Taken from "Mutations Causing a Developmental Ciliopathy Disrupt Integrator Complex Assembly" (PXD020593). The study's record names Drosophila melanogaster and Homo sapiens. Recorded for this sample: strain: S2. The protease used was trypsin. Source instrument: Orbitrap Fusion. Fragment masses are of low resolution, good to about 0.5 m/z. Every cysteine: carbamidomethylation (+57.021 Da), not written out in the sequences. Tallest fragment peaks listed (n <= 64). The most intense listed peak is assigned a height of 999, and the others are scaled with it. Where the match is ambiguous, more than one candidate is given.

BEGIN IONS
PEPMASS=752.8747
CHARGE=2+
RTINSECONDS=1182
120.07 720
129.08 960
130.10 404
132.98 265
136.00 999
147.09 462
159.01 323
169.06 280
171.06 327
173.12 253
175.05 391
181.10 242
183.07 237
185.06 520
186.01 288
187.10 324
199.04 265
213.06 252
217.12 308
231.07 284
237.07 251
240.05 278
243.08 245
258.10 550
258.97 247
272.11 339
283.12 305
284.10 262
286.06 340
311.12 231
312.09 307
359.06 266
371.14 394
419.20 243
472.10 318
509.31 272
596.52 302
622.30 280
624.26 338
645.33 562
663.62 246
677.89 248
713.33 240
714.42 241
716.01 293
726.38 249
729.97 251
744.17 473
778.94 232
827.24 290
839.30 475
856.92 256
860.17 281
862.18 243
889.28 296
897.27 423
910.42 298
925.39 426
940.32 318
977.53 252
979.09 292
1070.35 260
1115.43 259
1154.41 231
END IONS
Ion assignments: 147.09 is y1 +K, 713.33 is y6, 596.52 is y10(2+), 213.06 is b2 +VL, 645.33 is b6, 129.08 is y1-18, 509.31 is y5-18, 185.06 is a2, 286.06 is a3, 744.17 is parent-18(2+), 120.07 is imm F, 159.01 is imm W
Assignment: VLTSDEFWATHAK (90%)
Mods: none | Elemental formula: C69H101N17O21 | Precursor error: -0.6 ppm | Bonds covered: 5 of 12 | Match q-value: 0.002 | Source protein: General transcription factor IIH subunit 1 (Tfb1, Q960E8) | Protein positions: 139-151 | Taxon: Drosophila melanogaster | Measured neutral mass: 1503.735 Da